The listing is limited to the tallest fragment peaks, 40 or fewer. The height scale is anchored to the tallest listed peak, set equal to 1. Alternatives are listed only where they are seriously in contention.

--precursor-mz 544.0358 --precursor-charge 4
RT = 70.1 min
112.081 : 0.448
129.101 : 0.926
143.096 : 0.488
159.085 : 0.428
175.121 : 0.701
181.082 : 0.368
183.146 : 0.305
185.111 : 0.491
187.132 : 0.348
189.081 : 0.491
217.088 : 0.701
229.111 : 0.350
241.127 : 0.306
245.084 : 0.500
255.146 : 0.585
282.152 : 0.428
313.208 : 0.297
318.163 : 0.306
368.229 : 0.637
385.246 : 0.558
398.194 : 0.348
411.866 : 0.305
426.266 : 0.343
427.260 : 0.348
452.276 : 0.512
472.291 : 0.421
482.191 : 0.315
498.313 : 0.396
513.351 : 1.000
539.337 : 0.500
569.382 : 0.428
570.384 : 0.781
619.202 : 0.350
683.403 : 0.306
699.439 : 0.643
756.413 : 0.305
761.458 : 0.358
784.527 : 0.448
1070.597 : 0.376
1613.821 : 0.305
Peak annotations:
| m/z | ion |
|---|---|
| 175.121 | y1 +R |
| 513.351 | y4 +KLP |
| 699.439 | y5 +W |
| 1070.597 | y8 +EEI |
| 756.413 | b7 |
| 255.146 | y2-NH3 |
| 368.229 | y3-NH3 |
Leading candidate: TAKLVENMTDEEIWKLPR [90%]
PTMs: none
Backbone bonds with an ion: 5 of 17
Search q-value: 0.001
Protein match: Pyruvate dehydrogenase E1 component (aceE, Q8NNF6)
Protein positions: 368-385
Protein's organism: Corynebacterium glutamicum
Precursor neutral mass: 2172.114 Da
Order not shown by the fragments: T1-N7, M8-D10, E11-I13, K15-P17

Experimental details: Material from Corynebacterium glutamicum ATCC 13032 was analysed. The sample: strain: ATCC 13032; genotype: wild type; material: cells; medium: glucose minimal medium; time: late exponential phase; treatment: regular iron; dose: 36 µM iron. The peptides come from proteins digested with trypsin. Data acquired on TripleTOF 6600.